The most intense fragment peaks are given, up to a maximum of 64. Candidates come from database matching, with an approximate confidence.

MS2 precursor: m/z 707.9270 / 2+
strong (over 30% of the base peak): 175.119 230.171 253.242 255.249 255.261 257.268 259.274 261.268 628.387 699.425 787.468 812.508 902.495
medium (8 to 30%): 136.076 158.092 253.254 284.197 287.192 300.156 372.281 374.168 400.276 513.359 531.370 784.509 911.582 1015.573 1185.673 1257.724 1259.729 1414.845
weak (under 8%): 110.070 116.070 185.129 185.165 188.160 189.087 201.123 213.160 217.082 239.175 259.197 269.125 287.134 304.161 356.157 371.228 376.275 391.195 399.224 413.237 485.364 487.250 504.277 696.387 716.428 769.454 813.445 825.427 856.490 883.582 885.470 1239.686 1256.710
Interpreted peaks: {"158.092": "y1-NH3+", "175.119": "y1+", "185.129": "internal-AI", "185.165": "internal-IV-CO", "189.087": "internal-SE-CO", "201.123": "internal-IS", "213.160": "internal-IV", "217.082": "internal-SE", "230.171": "cleaved tag", "259.197": "a1+", "284.197": "internal-AIV", "287.134": "y2-NH3+", "287.192": "b1+", "300.156": "internal-LN[Deamidated]A", "304.161": "y2+", "372.281": "a2+", "374.168": "y3-NH3+", "391.195": "y3+", "399.224": "internal-N[Deamidated]AIV", "400.276": "b2+", "413.237": "internal-LLN[Deamidated]A", "485.364": "a3+", "487.250": "y4-NH3+", "504.277": "y4+", "513.359": "b3+", "628.387": "b4+", "699.425": "b5+", "716.428": "y6+", "769.454": "y7-H2O+", "784.509": "a6+", "787.468": "y7+", "812.508": "b6+", "883.582": "a7+", "885.470": "y8-NH3+", "902.495": "y8+", "911.582": "b7+", "1015.573": "y9+", "1414.845": "prec+"}
Peptide candidates:
  [TMT6plex]-GLLN[Deamidated]AIVISER, very strong, 99%
Formula: C60[13C]4H112N15[15N]O19; Monoisotopic mass: 1413.8394 Da; Precursor mass error: +0.0 ppm; Bond coverage: 10 of 10; Neutral mass: 1413.839 Da; Order taken from the database: none

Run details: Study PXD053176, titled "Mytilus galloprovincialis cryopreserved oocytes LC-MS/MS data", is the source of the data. The sample derives from Mytilus galloprovincialis. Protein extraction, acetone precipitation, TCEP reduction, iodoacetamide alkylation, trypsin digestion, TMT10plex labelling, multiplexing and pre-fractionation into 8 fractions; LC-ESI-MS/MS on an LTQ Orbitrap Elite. Experimental condition: material: oocytes; multiplexed conditions: seawater control, DMSO 1.5 M, ethylene glycol 1.5 M, each cryoprotectant with flash freezing or monitored slow freezing; fraction: 4. Digested with trypsin. Spectra were acquired on LTQ Orbitrap Elite.